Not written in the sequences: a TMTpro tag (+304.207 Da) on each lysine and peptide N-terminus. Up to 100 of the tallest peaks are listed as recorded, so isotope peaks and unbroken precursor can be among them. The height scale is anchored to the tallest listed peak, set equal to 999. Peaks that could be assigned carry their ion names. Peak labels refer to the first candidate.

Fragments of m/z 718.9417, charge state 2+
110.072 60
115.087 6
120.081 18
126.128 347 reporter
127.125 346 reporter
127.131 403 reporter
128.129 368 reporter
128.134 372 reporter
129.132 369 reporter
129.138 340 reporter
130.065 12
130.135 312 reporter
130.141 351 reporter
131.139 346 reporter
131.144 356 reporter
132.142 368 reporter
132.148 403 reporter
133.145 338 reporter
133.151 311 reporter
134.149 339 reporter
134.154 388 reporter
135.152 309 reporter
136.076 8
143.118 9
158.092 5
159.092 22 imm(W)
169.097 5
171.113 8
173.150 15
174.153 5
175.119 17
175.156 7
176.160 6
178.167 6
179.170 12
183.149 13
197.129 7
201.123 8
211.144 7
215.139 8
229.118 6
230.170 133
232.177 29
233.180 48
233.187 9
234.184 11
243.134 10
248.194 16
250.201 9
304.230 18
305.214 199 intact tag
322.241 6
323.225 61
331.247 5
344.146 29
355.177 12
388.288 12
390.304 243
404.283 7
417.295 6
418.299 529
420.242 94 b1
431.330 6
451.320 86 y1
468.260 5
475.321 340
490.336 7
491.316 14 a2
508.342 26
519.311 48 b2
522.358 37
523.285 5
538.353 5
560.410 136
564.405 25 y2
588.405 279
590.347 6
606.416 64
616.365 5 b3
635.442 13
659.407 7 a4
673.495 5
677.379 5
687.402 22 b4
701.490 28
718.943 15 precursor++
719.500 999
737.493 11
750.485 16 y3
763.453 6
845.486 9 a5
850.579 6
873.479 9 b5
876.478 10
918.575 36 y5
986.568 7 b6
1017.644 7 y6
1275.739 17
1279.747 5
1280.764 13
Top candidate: DVPAWLK
Assignment confidence: high
Modified residues: only the fixed ones | Formula: C56[13C]14H111N11[15N]4O16 | Calculated monoisotopic mass: 1435.8684 Da | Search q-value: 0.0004 | Protein match: Protein Smaug homolog 1 (SAMD4A, Q9UPU9) | Position in protein: 327-333 | Taxon: Homo sapiens | Precursor neutral mass: 1435.869 Da | Residues the ladder does not order: none

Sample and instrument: Material from Homo sapiens was analysed. Peptides were generated by digestion with trypsin. Instrument of acquisition: Q Exactive HF-X. These are deconvoluted peaks, so an ion of higher charge, the precursor included, can appear at its 1+ m/z.